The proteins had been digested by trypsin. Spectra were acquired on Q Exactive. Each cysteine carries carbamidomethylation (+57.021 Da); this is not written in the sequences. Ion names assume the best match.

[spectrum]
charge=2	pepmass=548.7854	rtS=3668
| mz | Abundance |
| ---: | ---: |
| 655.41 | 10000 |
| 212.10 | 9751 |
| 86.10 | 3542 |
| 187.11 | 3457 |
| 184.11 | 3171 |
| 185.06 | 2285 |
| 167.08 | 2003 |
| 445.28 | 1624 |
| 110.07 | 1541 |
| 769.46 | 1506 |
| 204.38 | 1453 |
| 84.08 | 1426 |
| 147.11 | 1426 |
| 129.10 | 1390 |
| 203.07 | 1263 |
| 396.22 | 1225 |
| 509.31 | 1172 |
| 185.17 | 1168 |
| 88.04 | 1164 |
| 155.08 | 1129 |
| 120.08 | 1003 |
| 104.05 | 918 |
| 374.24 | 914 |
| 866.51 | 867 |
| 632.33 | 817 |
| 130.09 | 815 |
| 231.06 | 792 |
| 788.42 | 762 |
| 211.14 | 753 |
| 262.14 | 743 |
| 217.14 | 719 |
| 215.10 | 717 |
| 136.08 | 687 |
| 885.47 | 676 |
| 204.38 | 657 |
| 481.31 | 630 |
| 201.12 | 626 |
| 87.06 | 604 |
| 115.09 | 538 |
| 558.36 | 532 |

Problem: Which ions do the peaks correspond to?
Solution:
y1+ +K: 147.11
y3+ +NL: 374.24
y4+ +A: 445.28
y5+ +L: 558.36
y6+ +P: 655.41
y7+ +N: 769.46
y8+ +P: 866.51
b2+ +DD: 231.06
y1-H2O+: 129.10
y1-NH3+: 130.09
a1+: 88.04
a2+: 203.07
internal NPLA: 396.22
internal PLANL: 509.31
imm. K-NH3: 84.08
imm. L/I: 86.10
imm. N: 87.06

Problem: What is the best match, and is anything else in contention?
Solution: DDPNPLANLK
How sure: 99%

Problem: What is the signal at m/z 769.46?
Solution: Peak m/z 769.46 -> y7+: the last 7 residues (NPLANLK), charge 1+.